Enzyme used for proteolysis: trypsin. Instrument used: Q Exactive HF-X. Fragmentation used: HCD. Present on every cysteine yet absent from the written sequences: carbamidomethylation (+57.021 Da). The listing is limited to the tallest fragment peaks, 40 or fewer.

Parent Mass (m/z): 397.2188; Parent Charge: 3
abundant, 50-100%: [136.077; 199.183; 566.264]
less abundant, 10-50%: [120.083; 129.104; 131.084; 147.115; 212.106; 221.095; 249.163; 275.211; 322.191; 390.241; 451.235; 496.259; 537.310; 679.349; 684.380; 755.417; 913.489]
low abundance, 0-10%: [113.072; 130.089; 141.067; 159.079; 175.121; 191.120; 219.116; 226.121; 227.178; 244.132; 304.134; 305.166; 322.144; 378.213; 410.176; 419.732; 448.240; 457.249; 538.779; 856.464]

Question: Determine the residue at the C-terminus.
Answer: Lysine (K)

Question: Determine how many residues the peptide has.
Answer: A total of 10 residues.

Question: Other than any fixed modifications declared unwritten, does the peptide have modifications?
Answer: No modifications to list.

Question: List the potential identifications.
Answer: IYGTAFFDKK (high)

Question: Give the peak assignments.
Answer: 136.08 [Y immonium] | 120.08 [F immonium] | 275.21 [y2] | 129.10 [y1-H2O] | 249.16 [a2] | 684.38 [y5] | 537.31 [y4] | 755.42 [y6] | 221.10 [int YG] | 913.49 [y8] | 147.12 [y1] | 390.24 [y3] | 131.08 [int GT-CO] | 159.08 [int GT] | 244.13 [int DK] | 457.25 [y8(2+)] | 856.46 [y7] | 141.07 [int GT-H2O] | 322.14 [int YGT] | 419.73 [y7-H2O(2+)] | 304.13 [int YGT-H2O] | 538.78 [y9(2+)] | 378.21 [y6(2+)] | 191.12 [int AF-CO] | 410.18 [int FFD] | 305.17 [y8(3+)] | 219.12 [int AF] | 130.09 [y1-NH3] | 448.24 [y8-H2O(2+)]